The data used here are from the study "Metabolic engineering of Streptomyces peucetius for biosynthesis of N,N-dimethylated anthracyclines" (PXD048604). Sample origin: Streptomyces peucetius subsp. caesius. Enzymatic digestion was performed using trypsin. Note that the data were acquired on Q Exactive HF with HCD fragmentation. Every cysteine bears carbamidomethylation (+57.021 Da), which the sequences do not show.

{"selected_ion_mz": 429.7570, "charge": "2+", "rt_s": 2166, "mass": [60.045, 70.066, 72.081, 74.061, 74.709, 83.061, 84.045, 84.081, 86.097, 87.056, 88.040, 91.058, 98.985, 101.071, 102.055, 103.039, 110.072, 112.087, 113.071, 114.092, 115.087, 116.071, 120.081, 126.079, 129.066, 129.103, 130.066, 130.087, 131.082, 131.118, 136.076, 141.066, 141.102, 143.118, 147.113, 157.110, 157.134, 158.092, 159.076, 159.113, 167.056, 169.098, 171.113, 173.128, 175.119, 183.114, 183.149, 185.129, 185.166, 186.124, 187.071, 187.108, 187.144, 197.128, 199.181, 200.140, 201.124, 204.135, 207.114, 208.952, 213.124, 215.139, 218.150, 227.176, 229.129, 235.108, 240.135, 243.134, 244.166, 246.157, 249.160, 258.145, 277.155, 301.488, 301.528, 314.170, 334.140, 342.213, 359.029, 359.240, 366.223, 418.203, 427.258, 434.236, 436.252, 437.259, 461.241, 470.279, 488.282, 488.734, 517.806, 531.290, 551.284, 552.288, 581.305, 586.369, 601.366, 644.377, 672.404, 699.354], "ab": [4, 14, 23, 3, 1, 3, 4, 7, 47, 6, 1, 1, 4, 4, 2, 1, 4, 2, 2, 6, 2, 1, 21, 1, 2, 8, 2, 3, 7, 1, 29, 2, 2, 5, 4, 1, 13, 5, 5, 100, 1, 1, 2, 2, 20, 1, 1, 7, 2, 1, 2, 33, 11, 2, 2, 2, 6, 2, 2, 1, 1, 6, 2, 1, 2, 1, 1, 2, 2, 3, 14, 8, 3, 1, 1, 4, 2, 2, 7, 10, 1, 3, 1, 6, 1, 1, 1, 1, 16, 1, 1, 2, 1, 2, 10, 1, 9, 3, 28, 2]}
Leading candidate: SVALELAR
Estimated probability: 99%
Theoretical neutral mass: 857.4971 Da
Precursor error: +2.8 ppm
Share of listed intensity explained: 58%
Backbone bonds with an ion: 6 of 7
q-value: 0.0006
Precursor neutral mass: 857.499 Da
Residues whose order the peaks leave open: S1-V2
Labelled peaks: a2 at 159.113; L/I immonium at 86.097; b2 at 187.108; y6 at 672.404; V immonium at 72.081; y1 at 175.119; y4 at 488.282; int. AL-28 at 157.134; y3 at 359.240; y5 at 601.366; b3 at 258.145; int. AL at 185.129; int. LE-28 at 215.139; int. VA-28 at 143.118; y1-17 at 158.092; a1 at 60.045; E-18 immonium at 84.045; int. ALE at 314.170; y2 at 246.157; R-17 immonium at 112.087; int. LE at 243.134; y2-17 at 229.129; y3-17 at 342.213; E immonium at 102.055; int. VA at 171.113; b3-18 at 240.135; b2-18 at 169.098; y1-18 at 157.110; int. ALEL at 427.258